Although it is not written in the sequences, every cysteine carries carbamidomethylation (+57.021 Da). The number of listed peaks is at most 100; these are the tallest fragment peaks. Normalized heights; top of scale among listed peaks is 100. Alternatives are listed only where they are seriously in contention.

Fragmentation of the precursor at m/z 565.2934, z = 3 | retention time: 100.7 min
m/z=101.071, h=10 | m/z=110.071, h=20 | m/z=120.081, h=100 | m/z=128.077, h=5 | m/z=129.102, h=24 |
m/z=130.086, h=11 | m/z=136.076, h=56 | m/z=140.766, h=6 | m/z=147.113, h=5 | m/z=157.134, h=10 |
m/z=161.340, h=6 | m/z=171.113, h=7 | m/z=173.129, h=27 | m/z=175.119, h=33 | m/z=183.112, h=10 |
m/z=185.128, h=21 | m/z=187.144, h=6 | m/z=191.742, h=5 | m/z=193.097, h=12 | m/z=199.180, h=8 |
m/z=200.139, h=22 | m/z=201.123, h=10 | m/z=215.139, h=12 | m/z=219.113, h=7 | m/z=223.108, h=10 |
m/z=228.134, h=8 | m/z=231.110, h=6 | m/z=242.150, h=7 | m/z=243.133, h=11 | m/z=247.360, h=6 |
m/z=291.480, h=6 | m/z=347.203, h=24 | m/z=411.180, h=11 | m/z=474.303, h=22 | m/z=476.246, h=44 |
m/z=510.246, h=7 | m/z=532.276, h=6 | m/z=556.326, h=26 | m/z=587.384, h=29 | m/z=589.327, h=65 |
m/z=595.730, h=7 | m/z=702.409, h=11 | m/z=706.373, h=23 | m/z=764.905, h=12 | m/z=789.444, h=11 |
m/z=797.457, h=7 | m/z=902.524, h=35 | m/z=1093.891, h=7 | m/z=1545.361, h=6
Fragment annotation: 175.119 [y1 +R], 347.203 [y3 +TA], 476.246 [y4 +E], 589.327 [y5 +L], 702.409 [y6 +L], 789.444 [y7 +S], 411.180 [b3 +LCH], 510.246 [b4 +V], 110.071 [immonium H], 120.081 [immonium F]
Potential peptides:
- LCHVFFTSLLETAR (99%)
Modifications: only the fixed ones
Calculated mass: 1692.8658 Da
Bonds covered: 8 of 13
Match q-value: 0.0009
Residues whose order the peaks leave open: L1-H3, F5-T7, T12-A13

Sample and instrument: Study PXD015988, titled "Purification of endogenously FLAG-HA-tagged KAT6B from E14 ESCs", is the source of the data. Species: Mus musculus. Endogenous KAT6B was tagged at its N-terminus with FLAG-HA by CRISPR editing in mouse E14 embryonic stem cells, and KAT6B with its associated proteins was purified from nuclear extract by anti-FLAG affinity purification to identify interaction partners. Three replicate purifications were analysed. Recorded for this sample: strain: E14 embryonic stem cells; material: nuclear extract; genotype: endogenous N-terminal FLAG-HA-tagged Kat6b; treatment: FLAG affinity purification, bait KAT6B; extract: anti-FLAG pull-down eluate, in-gel trypsin digest. Proteolysis: trypsin. The mass spectrometer used was Orbitrap Fusion Lumos, with HCD as the fragmentation method.